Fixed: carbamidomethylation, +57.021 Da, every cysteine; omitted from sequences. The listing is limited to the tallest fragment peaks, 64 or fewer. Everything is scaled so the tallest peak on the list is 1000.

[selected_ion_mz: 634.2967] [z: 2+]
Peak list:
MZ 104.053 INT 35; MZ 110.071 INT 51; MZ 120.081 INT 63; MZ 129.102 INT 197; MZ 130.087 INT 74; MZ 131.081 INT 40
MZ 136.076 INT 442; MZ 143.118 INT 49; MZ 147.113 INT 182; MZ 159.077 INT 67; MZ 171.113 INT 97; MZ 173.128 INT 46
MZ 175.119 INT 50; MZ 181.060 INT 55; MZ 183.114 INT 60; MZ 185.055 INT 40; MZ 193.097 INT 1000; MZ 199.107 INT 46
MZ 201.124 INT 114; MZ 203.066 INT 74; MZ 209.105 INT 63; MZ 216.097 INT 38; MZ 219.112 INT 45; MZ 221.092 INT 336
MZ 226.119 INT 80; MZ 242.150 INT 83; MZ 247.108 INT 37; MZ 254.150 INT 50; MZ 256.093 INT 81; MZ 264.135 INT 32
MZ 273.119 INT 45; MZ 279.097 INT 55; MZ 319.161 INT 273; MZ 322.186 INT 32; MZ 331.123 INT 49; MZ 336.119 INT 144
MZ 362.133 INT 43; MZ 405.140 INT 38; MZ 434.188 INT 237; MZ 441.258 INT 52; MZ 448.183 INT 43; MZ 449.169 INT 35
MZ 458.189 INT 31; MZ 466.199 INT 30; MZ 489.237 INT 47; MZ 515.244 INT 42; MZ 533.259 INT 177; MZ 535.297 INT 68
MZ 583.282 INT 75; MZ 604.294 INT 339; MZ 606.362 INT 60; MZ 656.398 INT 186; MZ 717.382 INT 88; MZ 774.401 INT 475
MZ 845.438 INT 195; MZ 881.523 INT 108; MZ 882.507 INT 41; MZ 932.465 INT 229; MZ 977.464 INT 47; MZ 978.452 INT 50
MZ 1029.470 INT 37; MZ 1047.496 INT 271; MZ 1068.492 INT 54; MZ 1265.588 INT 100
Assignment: GYDSAGLAVDGDK
Match confidence: near certain
Elemental formula: C53H82N14O22; Calculated mass: 1266.5728 Da; Mass error: +4.8 ppm; Cleavages seen: 10 of 12; From protein: glutamine--fructose-6-phosphate transaminase (isomerizing) (BJF96_g2145, A0A2J8DGY3); Protein positions: 34-46; Protein's organism: Verticillium dahliae; Observed mass: 1266.579 Da
Peak assignments:
y1-H2O	129.102
y1-NH3	130.087
int(SA-CO)	131.081
Imm-Y	136.076
int(GL-CO)	143.118
y1	147.113
int(SA)	159.077
int(GL)	171.113
int(DS-H2O)	185.055
a2	193.097
int(DS)	203.066
int(SAG)	216.097
b2	221.092
int(AGL)	242.150
int(YD)	279.097
y3	319.161
int(DSAG)	331.123
b3	336.119
b4-H2O	405.140
y4	434.188
y5-H2O	515.244
y5	533.259
y6	604.294
y7	717.382
y8	774.401
y9	845.438
y10	932.465
y11	1047.496

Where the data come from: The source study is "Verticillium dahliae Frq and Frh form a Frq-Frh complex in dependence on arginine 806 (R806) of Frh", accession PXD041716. Sample from Verticillium dahliae JR2. Conditions of this sample: strain: JR2; material: mycelium; medium: simulated xylem medium; time: 2 days; extract: GFP pull-down eluate. Digestion protease: trypsin. The instrument used was Q Exactive HF. These are deconvoluted peaks, so an ion of higher charge, the precursor included, can appear at its 1+ m/z.